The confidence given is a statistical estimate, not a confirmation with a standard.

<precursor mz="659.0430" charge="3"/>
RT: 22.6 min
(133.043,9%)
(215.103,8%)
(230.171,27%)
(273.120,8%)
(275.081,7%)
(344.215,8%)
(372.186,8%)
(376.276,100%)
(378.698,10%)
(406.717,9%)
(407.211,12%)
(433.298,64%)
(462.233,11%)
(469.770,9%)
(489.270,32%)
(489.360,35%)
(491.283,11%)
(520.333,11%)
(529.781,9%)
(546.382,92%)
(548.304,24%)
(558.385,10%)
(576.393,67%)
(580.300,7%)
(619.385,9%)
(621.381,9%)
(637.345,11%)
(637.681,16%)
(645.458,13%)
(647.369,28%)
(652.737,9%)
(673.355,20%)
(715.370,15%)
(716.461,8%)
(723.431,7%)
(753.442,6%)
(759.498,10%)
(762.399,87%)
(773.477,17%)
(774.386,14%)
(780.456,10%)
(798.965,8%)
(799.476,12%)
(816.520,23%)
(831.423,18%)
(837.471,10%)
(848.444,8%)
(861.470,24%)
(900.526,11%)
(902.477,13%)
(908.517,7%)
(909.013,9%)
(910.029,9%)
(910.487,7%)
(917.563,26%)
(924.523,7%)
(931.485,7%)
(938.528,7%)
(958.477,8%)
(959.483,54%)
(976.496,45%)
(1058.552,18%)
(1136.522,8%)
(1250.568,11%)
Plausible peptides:
1) [TMT6plex]-MGAPSTGQVTGNVLGK[TMT6plex] (0.99)
Modified residues: a TMT 6/10/11-plex tag on the N-terminus and a TMT 6/10/11-plex tag on K16
Elemental formula: C79[13C]8H149N21[15N]2O26S
Backbone bonds with an ion: 10 of 15
Protein match: Uncharacterized protein (CHLRE_02g102050v5, A0A2K3E2D1)
Position in protein: 770-785
Organism: Chlamydomonas reinhardtii
Measured neutral mass: 1974.107 Da
Peptide ends: one end was not made by the enzyme
Fragment assignments:
230.171 tag ion
273.120 int. TGN
372.186 int. VTGN
376.276 y1+
433.298 y2+
489.270 b3+
546.382 y3+
673.355 b5+
759.498 y5+
816.520 y6+
831.423 b7+
917.563 y7+
931.485 a8+
959.483 b8+
1058.552 b9+

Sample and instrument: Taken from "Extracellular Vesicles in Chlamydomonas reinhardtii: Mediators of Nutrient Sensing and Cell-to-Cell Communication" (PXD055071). Derived from Chlamydomonas reinhardtii. The protease here was trypsin. Acquired on Orbitrap Fusion with HCD.